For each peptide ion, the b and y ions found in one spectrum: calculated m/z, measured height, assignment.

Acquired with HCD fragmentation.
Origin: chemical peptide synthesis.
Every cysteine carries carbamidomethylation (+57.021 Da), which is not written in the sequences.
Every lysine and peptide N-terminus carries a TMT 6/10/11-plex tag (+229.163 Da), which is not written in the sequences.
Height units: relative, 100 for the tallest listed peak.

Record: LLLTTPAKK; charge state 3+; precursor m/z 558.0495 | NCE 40
-----
343.25:90 (b1)
367.27:5 (y2(2+))
376.28:45 (y1)
451.32:100 (y4(2+))
456.34:66 (b2)
501.84:29 (y5(2+))
552.36:55 (y6(2+))
569.42:47 (b3)
608.91:51 (y7(2+))
648.94:8 (b8(2+))
665.45:57 (y8(2+))
670.47:28 (b4)
733.53:7 (y2)
771.52:24 (b5)
804.57:7 (y3)
901.62:49 (y4)
1002.67:14 (y5)
1103.72:16 (y6)
-----

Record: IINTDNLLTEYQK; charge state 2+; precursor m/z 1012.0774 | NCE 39
-----
343.25:100 (b1)
376.28:58 (y1)
456.34:51 (b2)
504.33:35 (y2)
570.38:29 (b3)
667.40:44 (y3)
671.43:9 (b4)
786.46:50 (b5)
796.44:24 (y4)
897.49:36 (y5)
900.50:38 (b6)
1010.57:18 (y6)
1013.58:30 (b7)
1123.66:9 (y7)
1126.67:19 (b8)
1227.71:6 (b9)
1237.70:17 (y8)
1352.73:7 (y9)
1356.76:8 (b10)
1453.77:4 (y10)
1519.82:4 (b11)
1567.82:7 (y11)
1680.90:4 (y12)
-----

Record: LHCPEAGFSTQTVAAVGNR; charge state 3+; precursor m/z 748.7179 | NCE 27
-----
175.12:8 (y1)
320.68:15 (b3(2+))
343.25:6 (b1)
346.18:36 (y3)
433.72:55 (b5(2+))
445.25:28 (y4)
469.24:46 (b6(2+))
480.31:23 (b2)
497.75:100 (b7(2+))
516.29:38 (y5)
552.29:4 (y11(2+))
571.29:36 (b8(2+))
587.33:93 (y6)
614.80:32 (b9(2+))
640.34:45 (b3)
665.33:12 (b10(2+))
686.39:58 (y7)
729.36:35 (b11(2+))
779.88:21 (b12(2+))
787.44:77 (y8)
802.90:10 (y16(2+))
829.41:9 (b13(2+))
864.93:17 (b14(2+))
866.44:11 (b5)
900.45:9 (b15(2+))
915.50:31 (y9)
937.48:13 (b6)
994.50:13 (b7)
1016.55:27 (y10)
1103.58:30 (y11)
1141.57:15 (b8)
1228.60:4 (b9)
1250.65:6 (y12)
1307.67:10 (y13)
1378.71:7 (y14)
-----

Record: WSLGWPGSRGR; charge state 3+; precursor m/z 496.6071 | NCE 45
-----
175.12:35 (y1)
232.14:18 (y2)
238.14:3 (y4(2+))
266.65:2 (y5(2+))
315.18:34 (y6(2+))
408.22:2 (y7(2+))
416.25:45 (b1)
436.73:4 (y8(2+))
493.27:2 (y9(2+))
503.28:100 (b2)
532.30:9 (y5)
536.79:5 (y10(2+))
616.37:40 (b3)
629.35:26 (y6)
673.39:65 (b4)
859.47:2 (b5)
872.45:6 (y8)
985.53:2 (y9)
1013.54:3 (b7)
1072.56:3 (y10)
-----

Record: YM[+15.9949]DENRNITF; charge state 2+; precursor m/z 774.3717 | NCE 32
-----
166.09:6 (y1)
267.13:21 (y2)
393.23:29 (b1)
527.74:11 (b6(2+))
540.27:7 (b2)
584.77:17 (b7(2+))
641.31:15 (b8(2+))
650.36:6 (y5)
655.30:35 (b3)
691.83:17 (b9(2+))
764.40:60 (y6)
784.34:22 (b4)
893.45:100 (y7)
898.38:11 (b5)
1008.47:21 (y8)
1155.51:7 (y9)
-----

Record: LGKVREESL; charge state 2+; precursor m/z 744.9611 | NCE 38
-----
132.10:2 (y1)
219.13:4 (y2)
343.25:47 (b1)
400.28:9 (b2)
428.80:9 (b4(2+))
506.86:42 (b5(2+))
545.33:4 (y7(2+))
571.38:35 (b6(2+))
573.84:13 (y8(2+))
633.32:16 (y5)
635.90:100 (b7(2+))
679.41:41 (b8(2+))
732.39:15 (y6)
757.53:12 (b3)
856.60:5 (b4)
1089.65:3 (y7)
1146.67:46 (y8)
-----